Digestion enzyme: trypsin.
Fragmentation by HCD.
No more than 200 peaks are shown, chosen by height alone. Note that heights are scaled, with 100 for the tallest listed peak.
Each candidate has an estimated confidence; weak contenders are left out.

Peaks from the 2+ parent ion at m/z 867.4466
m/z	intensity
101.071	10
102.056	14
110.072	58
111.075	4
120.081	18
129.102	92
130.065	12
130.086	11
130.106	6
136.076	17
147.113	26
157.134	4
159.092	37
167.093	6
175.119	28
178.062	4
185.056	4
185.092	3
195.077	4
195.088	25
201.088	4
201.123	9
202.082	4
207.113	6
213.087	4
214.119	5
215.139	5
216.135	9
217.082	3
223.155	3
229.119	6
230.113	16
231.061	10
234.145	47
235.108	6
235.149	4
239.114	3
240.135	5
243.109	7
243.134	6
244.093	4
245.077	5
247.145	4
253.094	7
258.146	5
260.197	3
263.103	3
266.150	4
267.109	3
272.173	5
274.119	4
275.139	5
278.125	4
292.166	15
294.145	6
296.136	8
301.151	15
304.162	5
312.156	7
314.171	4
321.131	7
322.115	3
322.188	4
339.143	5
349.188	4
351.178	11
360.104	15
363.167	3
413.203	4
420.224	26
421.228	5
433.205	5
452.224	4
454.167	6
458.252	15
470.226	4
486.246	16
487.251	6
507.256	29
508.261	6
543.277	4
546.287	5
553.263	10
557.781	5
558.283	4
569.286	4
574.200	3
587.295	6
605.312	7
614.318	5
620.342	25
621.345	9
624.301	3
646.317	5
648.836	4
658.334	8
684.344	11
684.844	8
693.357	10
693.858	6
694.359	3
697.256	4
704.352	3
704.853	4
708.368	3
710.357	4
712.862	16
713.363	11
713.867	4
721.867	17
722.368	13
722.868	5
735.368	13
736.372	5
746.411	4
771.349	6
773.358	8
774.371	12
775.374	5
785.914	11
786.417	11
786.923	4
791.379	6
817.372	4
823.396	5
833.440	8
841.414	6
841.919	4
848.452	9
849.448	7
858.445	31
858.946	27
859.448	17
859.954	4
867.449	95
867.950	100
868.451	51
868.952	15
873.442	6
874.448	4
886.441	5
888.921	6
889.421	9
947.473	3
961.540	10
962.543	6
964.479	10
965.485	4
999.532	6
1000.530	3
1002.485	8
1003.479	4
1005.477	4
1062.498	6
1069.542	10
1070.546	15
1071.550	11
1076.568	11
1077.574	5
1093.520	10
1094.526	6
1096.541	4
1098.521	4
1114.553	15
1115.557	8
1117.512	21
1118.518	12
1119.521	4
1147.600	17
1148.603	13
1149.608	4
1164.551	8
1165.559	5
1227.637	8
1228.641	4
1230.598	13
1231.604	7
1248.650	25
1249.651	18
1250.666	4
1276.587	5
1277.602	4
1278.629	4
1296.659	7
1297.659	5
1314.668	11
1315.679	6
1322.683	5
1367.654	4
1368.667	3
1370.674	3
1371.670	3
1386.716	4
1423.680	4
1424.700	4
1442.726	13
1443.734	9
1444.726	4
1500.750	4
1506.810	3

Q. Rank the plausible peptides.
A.
1. YKGHTADLLDLSWSK (confidence 99%)

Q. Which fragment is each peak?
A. 110.072 (imm. H); 111.075 (imm. H M+1); 129.102 (y1-H2O); 130.086 (y1-NH3); 130.106 (y1-H2O M+1); 136.076 (imm. Y); 147.113 (y1); 159.092 (imm. W); 167.093 (internal-GH-CO); 195.088 (internal-GH); 201.123 (internal-LS); 216.135 (y2-H2O); 229.119 (internal-DL); 234.145 (y2); 235.149 (y2 M+1); 239.114 (internal-HT); 274.119 (internal-SW); 275.139 (b2-NH3); 278.125 (internal-GHT-H2O); 292.166 (b2); 296.136 (internal-GHT); 349.188 (b3); 420.224 (y3); 421.228 (y3 M+1); 458.252 (a4); 486.246 (b4); 487.251 (b4 M+1); 507.256 (y4); 508.261 (y4 M+1); 557.781 (b10(2+)); 558.283 (b10(2+) M+1); 569.286 (b5-H2O); 587.295 (b5); 605.312 (b11-H2O(2+)); 614.318 (b11(2+)); 620.342 (y5); 621.345 (y5 M+1); 648.836 (b12-H2O(2+)); 658.334 (b6); 693.357 (y12(2+)); 693.858 (y12(2+) M+1); 694.359 (y12(2+) M+2); 712.862 (y13-H2O(2+)); 713.363 (y13-H2O(2+) M+1); 713.867 (y13-H2O(2+) M+2); 721.867 (y13(2+)); 722.368 (y13(2+) M+1); 722.868 (y13(2+) M+2); 735.368 (y6); 736.372 (y6 M+1); 773.358 (b7); 785.914 (y14(2+)); 786.417 (y14(2+) M+1); 786.923 (y14(2+) M+2); 848.452 (y7); 849.448 (y7 M+1); 858.445 (prec-H2O(2+)); 858.946 (prec-H2O(2+) M+1); 859.448 (prec-H2O(2+) M+2); 859.954 (prec-H2O(2+) M+3); 867.449 (prec(2+)); 867.950 (prec(2+) M+1); 868.451 (prec(2+) M+2); 868.952 (prec(2+) M+3); 886.441 (b8); 961.540 (y8); 962.543 (y8 M+1); 999.532 (b9); 1000.530 (b9 M+1); 1076.568 (y9); 1077.574 (y9 M+1); 1096.541 (b10-H2O); 1114.553 (b10); 1115.557 (b10 M+1); 1147.600 (y10); 1148.603 (y10 M+1); 1149.608 (y10 M+2); 1227.637 (b11); 1228.641 (b11 M+1); 1248.650 (y11); 1249.651 (y11 M+1); 1250.666 (y11 M+2); 1296.659 (b12-H2O); 1297.659 (b12-H2O M+1); 1314.668 (b12); 1315.679 (b12 M+1); 1442.726 (y13); 1443.734 (y13 M+1); 1444.726 (y13 M+2); 1500.750 (b13)

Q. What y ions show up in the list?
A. y1, y2, y3, y4, y5, y6, y7, y8, y9, y10, y11, y12, y13 and y14.

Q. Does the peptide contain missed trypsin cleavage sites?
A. It contains 1, located after K2.

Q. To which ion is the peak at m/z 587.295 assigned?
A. m/z 587.295: b5, the first 5 residues (YKGHT), charge 1+.

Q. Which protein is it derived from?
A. WD repeat-containing protein 44 (WDR44, Q5JSH3), residues 603 to 617.